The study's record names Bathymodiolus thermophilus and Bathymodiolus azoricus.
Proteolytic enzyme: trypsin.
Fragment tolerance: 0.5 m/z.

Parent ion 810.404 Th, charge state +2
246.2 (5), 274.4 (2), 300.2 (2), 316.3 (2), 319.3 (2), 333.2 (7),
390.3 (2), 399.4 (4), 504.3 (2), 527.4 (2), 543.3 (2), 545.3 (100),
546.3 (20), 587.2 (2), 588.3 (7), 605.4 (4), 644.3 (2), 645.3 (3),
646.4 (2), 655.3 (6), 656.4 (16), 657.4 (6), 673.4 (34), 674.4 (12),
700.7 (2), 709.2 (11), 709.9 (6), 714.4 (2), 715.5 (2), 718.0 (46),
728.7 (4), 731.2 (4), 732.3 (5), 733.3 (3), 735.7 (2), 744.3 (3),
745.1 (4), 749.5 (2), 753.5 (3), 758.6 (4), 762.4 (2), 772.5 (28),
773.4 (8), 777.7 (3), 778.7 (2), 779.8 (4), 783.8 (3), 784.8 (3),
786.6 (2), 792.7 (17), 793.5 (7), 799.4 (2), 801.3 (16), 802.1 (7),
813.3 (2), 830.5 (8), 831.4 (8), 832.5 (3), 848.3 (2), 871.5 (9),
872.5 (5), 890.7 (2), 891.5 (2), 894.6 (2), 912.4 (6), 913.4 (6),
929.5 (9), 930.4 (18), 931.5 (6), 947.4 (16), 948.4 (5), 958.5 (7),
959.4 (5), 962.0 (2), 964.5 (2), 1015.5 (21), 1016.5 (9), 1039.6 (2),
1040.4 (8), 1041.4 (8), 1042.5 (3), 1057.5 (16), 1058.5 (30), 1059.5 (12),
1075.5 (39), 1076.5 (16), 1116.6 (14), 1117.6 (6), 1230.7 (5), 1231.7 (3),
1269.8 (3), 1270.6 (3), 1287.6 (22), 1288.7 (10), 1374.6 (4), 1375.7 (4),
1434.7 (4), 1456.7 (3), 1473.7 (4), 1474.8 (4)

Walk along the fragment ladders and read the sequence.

For precursor m/z 810.404 and charge 2+: neutral mass 1618.793 Da.

For the y series, read from the C-terminus and start from water plus a proton (19.018):
y2 246.2: +227.2 = a gap that may be A + R, or K/Q + V, or L/I + N (this step gives no order)
y? 545.3: +299.1 = a gap that may be L/I + W (this step gives no order)
y? 673.4: +128.1 = K/Q
y? 772.5: +99.1 = V
y? 871.5: +99.0 = V
y? 958.5: +87.0 = S
y? 1015.5: +57.0 = G
y? 1116.6: +101.1 = T
y? 1230.7: +114.1 = N
y? 1287.6: +56.9 = G
y? 1434.7: +147.1 = F
MH+ - last y ion: 185.1 = a gap that may be A + N, or G + K/Q (this step gives no order)

From a start of one proton (1.007), the b ions read from the N-terminal end:
b? 333.2: +332.2 = a gap, left open
b? 504.3: +171.1 = a gap that may be G + N (this step gives no order)
b? 605.4: +101.1 = T
b? 848.3: +242.9 = a gap that may be D + K/Q, or E + N, or G + W, or R + S (this step gives no order)
b? 947.4: +99.1 = V
b? 1075.5: +128.1 = K/Q
b? 1374.6: +299.1 = a gap that may be L/I + W (this step gives no order)
b? 1473.7: +99.1 = V
MH+ - H2O - last b ion: 128.1 = K/Q

The steps fix [185.1]FGNTGSVV(K/Q)[299.1]V(K/Q), where a mass stands for residues that they leave open.

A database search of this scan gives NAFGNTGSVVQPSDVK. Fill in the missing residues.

NA weighs 185.080, for the gap of 185.1.
PSD weighs 299.112, for the gap of 299.1.
Peptide mass: 1618.795 Da (calculated).

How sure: 99%
What each peak is: 545.3: y5, 718.0: y14^2, 1075.5: b11, 673.4: y6, 1058.5: b11-NH3, 772.5: y7, 1287.6: y13, 1015.5: y10, 546.3: y5 isotope, 930.4: b10-NH3, 656.4: y6-NH3, 1076.5: b11 isotope, 801.3: p-H2O^2, 1057.5: b11-H2O, 947.4: b10, 1116.6: y11, 1059.5: b11-NH3 isotope, 674.4: y6 isotope, 1288.7: y13 isotope, 929.5: b10-H2O, 871.5: y8, 1016.5: y10 isotope, 773.4: y7 isotope, 831.4: b9-NH3, 830.5: b9-H2O, 958.5: y9, 588.3: b6-NH3, 333.2: b3, 1117.6: y11 isotope, 657.4: y6-NH3 isotope, 655.3: y6-H2O, 931.5: b10-NH3 isotope, 948.4: b10 isotope, 246.2: y2, 732.3: b8-NH3, 959.4: y9 isotope, 1230.7: y12, 872.5: y8 isotope, 605.4: b6, 1434.7: y14, 1474.8: b15 isotope, 731.2: b8-H2O, 1473.7: b15, 1374.6: b14, 645.3: b7-NH3, 1270.6: y13-NH3, 832.5: b9-NH3 isotope, 1456.7: b15-NH3, 1231.7: y12 isotope, 733.3: b8-NH3 isotope, 504.3: b5, 848.3: b9, 587.2: b6-H2O, 646.4: b7-NH3 isotope